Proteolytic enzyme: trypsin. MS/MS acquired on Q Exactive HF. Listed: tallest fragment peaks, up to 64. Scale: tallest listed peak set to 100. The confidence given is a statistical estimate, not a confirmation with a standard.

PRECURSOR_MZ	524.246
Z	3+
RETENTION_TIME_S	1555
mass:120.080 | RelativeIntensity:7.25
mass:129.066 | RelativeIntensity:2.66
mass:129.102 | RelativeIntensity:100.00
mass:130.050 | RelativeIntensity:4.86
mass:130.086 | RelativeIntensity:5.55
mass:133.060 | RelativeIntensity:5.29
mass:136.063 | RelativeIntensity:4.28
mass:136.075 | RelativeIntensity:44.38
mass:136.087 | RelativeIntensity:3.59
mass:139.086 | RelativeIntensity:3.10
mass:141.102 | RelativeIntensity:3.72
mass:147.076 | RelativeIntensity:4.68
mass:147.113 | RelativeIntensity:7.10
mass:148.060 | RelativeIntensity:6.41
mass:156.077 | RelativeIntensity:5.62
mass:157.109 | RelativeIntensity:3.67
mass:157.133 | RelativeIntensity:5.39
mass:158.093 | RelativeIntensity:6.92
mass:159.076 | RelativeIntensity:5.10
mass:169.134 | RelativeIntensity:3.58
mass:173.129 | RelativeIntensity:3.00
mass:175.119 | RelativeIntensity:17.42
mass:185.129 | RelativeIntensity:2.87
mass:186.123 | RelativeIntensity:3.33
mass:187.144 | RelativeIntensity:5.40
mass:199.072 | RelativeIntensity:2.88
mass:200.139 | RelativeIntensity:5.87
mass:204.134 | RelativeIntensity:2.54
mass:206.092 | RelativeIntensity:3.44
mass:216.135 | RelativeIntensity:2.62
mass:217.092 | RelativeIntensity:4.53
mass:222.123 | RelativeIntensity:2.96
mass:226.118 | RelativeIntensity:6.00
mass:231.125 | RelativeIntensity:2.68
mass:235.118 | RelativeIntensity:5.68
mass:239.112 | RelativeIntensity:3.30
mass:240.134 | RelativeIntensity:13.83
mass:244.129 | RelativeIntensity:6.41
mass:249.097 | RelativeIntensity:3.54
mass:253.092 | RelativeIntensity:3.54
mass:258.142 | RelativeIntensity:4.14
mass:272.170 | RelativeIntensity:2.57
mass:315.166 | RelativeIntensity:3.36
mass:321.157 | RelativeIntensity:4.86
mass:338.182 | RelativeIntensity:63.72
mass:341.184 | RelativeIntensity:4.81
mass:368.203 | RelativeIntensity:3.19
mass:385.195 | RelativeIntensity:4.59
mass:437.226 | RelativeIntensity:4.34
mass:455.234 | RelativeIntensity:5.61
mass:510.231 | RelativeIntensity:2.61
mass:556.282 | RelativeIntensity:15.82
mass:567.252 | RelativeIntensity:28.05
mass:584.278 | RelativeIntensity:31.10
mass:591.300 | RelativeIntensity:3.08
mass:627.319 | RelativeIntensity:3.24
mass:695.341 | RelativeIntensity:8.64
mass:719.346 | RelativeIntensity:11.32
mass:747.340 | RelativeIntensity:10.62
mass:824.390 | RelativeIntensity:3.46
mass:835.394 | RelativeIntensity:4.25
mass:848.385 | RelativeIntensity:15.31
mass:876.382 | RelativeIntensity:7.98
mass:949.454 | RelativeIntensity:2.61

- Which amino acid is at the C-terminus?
  R = arginine.

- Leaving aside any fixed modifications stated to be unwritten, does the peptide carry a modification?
  No modifications to list.

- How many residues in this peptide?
  Length: 14 residues.

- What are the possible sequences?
  RGPGSEYEKGGDYR (99%)

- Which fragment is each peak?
  136.075 imm. Y; 157.109 y1-H2O+; 158.093 y1-NH3+; 175.119 y1+; 186.123 KG internal; 240.134 EK-H2O internal; 258.142 EK internal; 315.166 EKG internal; 321.157 y2-NH3+; 338.182 y2+; 368.203 b4+; 437.226 b5-H2O+; 455.234 b5+; 510.231 y4+; 556.282 a6+; 567.252 y5+; 584.278 b6+; 695.341 y6+; 719.346 a7+; 747.340 b7+; 824.390 y7+; 848.385 a8+; 876.382 b8+

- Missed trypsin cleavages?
  2; cleavage was missed after R1 and K9.

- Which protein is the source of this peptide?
  PXMP2/4 family protein 3 (IFM46972_03718, A0A8H3RPE5, Aspergillus udagawae), residues 233 to 246 (other genes whose proteins hold it: 4).

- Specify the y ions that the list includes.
  y1, y2, y4, y5, y6 and y7.

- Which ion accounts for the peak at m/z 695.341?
  The peak at m/z 695.341 is y6+: the last 6 residues (KGGDYR), charge 1+.